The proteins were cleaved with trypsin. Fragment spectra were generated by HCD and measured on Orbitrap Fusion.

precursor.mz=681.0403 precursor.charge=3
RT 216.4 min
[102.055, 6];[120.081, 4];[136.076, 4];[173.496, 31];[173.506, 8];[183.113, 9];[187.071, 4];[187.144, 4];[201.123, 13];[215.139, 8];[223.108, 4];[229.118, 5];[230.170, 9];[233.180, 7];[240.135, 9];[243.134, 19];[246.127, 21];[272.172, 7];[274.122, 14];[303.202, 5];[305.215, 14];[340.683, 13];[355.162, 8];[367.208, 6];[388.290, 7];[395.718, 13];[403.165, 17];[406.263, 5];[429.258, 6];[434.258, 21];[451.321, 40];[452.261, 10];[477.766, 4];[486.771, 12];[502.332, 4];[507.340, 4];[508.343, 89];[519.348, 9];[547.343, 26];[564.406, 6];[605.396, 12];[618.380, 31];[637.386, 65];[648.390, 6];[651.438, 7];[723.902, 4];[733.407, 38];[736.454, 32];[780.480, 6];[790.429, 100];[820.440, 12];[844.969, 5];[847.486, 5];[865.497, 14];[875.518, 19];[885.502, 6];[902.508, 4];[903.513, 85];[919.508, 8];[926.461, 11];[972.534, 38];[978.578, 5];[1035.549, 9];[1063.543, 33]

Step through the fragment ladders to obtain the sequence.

The 3+ precursor at m/z 681.0403 corresponds to a neutral mass of 2040.099 Da.

From a start of water plus a proton (19.018), the y ions read from the C-terminal end:
y1 451.321: +432.303 = K(+304.21)
y2 508.343: +57.022 = G
y3 637.386: +129.043 = E
y4 736.454: +99.068 = V
y5 865.497: +129.043 = E
y6 978.578: +113.081 = L/I
Going from the last y ion to the whole peptide (MH+): 1062.53 = residues left unassigned

b series (read from the N-terminus; start 1.007, a proton):
b1 434.258: +433.251 = E with the terminal +304.21
b2 547.343: +113.085 = L/I
b3 618.380: +71.037 = A
b4 733.407: +115.027 = D
b5 790.429: +57.022 = G
b6 903.513: +113.084 = L/I
b7 1063.543: +160.030 = C(+57.02)

Sequence matched: (tmtpro)-EIADGLC(cam)LEVEGK(tmtpro) (theoretical mass 2040.106 Da). Telling L from I takes more than these masses.

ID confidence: near certain
Peaks accounted for: b5 at 790.429, y2 at 508.343, b6 at 903.513, y3 at 637.386, y1 at 451.321, b4 at 733.407, b7 at 1063.543, y4 at 736.454, b3 at 618.380, b2 at 547.343, int(LC(cam)-CO) at 246.127, b1 at 434.258, int(LE) at 243.134, a6 at 875.518, int(C(cam)LE) at 403.165, int(LC(cam)) at 274.122, whole tag at 305.215, y5 at 865.497, int(EV-CO) at 201.123, a2 at 519.348, a7 at 1035.549, int(LE-CO) at 215.139, b6-H2O at 885.502, E immonium at 102.055, a1 at 406.263, y6 at 978.578, y5-H2O at 847.486, int(EV) at 229.118, int(AD) at 187.071